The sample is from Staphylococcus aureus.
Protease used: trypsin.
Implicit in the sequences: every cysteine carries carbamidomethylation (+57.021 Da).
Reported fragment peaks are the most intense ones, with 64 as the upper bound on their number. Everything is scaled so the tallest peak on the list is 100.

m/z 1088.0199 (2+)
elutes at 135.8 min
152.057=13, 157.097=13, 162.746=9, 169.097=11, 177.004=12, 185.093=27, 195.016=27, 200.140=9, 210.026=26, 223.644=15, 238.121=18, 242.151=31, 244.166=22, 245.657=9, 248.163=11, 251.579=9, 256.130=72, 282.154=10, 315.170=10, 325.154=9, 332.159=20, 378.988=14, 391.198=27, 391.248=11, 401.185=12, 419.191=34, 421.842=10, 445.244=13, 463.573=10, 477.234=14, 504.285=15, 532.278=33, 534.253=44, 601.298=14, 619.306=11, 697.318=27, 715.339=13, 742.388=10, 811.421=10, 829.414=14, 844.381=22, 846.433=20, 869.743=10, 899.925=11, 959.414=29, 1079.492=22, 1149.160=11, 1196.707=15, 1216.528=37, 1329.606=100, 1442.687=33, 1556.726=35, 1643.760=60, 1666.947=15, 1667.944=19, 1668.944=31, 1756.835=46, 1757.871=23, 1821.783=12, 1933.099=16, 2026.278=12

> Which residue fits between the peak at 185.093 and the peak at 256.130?
The two peaks differ by 71.037; this matches alanine (A), residue mass 71.037.

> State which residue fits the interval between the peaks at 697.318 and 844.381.
For a gap of 147.063, the match is phenylalanine (F), with residue mass 147.068.

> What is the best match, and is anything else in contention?
1) SPAYLSNILEQDFYGGGDTK (confidence 99%)

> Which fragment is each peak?
ion	m/z
y2	248.163
y5	477.234
y6	534.253
y7	697.318
y8	844.381
y9	959.414
y11	1216.528
y12	1329.606
y13	1442.687
y14	1556.726
y15	1643.760
y16	1756.835
b2	185.093
b3	256.130
b4	419.191
b5	532.278
b6	619.306
b8	846.433
b3-H2O	238.121
b4-H2O	401.185
b6-H2O	601.298
b7-H2O	715.339
b8-NH3	829.414
a2	157.097
a4	391.198
a5	504.285
precursor-NH3++	1079.492
internal PA	169.097
internal LSN	315.170
internal PAY	332.159
internal PAYL	445.244